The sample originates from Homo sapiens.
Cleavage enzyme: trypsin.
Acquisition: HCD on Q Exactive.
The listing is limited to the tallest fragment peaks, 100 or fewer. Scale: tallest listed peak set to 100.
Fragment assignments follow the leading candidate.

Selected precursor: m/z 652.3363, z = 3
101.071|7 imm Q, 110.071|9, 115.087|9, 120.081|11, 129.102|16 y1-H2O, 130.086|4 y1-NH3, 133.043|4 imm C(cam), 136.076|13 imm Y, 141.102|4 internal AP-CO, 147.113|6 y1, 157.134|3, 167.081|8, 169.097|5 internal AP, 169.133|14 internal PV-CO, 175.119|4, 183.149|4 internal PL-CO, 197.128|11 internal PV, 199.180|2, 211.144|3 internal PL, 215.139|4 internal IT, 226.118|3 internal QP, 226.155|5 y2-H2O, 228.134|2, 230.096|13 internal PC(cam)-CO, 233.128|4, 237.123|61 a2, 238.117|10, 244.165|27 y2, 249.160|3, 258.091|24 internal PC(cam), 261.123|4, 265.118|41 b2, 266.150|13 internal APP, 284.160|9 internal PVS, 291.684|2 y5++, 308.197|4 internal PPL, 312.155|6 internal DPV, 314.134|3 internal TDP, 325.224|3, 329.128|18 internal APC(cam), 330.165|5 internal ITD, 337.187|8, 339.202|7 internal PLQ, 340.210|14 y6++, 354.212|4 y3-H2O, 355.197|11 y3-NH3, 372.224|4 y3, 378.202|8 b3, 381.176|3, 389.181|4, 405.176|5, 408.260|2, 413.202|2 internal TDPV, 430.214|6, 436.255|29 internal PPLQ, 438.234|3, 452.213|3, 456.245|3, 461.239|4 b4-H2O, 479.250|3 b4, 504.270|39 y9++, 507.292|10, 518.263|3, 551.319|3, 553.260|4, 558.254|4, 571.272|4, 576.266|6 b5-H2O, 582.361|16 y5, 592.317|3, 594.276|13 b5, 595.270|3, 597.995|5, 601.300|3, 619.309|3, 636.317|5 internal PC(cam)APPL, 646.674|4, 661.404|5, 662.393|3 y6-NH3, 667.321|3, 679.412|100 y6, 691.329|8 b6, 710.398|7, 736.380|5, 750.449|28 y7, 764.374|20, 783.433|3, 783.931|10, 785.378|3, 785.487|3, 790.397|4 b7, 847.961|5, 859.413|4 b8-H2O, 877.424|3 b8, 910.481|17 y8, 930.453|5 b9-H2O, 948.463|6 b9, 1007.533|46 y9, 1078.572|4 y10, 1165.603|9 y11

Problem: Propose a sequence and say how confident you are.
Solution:
1. TYITDPVSAPC(cam)APPLQPK (confidence 0.99)